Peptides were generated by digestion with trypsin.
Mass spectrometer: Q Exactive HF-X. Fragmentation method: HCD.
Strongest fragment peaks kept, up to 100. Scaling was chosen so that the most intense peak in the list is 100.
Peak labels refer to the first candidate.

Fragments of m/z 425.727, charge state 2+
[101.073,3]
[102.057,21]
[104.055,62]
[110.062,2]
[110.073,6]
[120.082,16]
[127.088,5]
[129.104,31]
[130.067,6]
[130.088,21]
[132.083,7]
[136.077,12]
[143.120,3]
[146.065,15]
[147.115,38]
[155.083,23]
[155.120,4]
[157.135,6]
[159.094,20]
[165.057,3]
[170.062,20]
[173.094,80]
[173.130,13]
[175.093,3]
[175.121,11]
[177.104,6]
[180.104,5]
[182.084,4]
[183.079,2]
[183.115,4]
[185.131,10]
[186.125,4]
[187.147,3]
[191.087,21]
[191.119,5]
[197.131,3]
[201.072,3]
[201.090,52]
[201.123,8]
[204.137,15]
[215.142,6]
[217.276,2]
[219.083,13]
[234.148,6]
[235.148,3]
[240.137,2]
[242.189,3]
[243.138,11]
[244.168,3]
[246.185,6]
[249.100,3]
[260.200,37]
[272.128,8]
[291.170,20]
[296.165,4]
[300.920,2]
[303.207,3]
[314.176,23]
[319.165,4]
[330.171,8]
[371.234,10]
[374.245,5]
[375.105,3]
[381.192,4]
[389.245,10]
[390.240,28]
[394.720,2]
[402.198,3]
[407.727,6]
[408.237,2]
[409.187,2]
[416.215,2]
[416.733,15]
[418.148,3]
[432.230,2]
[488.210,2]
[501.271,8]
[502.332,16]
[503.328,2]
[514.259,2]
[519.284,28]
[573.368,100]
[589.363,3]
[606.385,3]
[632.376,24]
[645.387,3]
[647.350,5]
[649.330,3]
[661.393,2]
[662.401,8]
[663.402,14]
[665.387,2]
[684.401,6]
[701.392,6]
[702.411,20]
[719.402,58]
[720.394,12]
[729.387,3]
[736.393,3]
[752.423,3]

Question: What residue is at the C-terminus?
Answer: Lysine [K].

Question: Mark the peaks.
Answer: 102.057: immonium E, 104.055: immonium M, 129.104: y_1-H2O, 130.088: y_1-NH3, 147.115: y_1, 191.087: a_2, 201.072: b_2-H2O, 219.083: b_2, 234.148: y_2, 291.170: y_3, 330.171: int. SIE, 390.240: y_4, 501.271: y_5-H2O, 519.284: y_5, 632.376: y_6, 701.392: y_7-H2O, 719.402: y_7

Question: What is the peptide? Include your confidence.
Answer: MSIEVGSK (0.99)